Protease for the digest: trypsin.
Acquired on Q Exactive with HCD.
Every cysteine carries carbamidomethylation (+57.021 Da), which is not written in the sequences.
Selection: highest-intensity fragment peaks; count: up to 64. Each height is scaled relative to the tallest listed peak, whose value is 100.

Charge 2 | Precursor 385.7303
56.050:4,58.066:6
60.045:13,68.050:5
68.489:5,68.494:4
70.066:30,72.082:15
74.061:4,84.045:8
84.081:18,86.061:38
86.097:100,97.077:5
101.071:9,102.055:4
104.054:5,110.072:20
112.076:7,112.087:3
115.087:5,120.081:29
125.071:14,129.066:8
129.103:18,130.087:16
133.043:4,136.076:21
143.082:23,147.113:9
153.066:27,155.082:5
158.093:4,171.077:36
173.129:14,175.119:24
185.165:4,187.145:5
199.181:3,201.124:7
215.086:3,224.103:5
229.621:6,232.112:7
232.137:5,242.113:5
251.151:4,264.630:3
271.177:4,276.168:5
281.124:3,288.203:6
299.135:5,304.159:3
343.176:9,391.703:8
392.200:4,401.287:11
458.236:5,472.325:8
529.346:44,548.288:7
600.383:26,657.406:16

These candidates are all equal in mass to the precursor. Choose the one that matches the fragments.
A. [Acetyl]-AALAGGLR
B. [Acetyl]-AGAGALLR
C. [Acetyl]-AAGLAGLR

B.

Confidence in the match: very likely
Peak assignments: a1+ = 86.061, imm. L/I = 86.097, internal-GA-CO = 101.071, imm. R-NH3 = 112.087, internal-GA = 129.066, a2+ = 143.082, b2-H2O+ = 153.066, y1-NH3+ = 158.093, b2+ = 171.077, y1+ = 175.119, b3-H2O+ = 224.103, b3+ = 242.113, y2-NH3+ = 271.177, b4-H2O+ = 281.124, y2+ = 288.203, b4+ = 299.135, y3+ = 401.287, y4+ = 472.325, y5+ = 529.346, y6+ = 600.383, y7+ = 657.406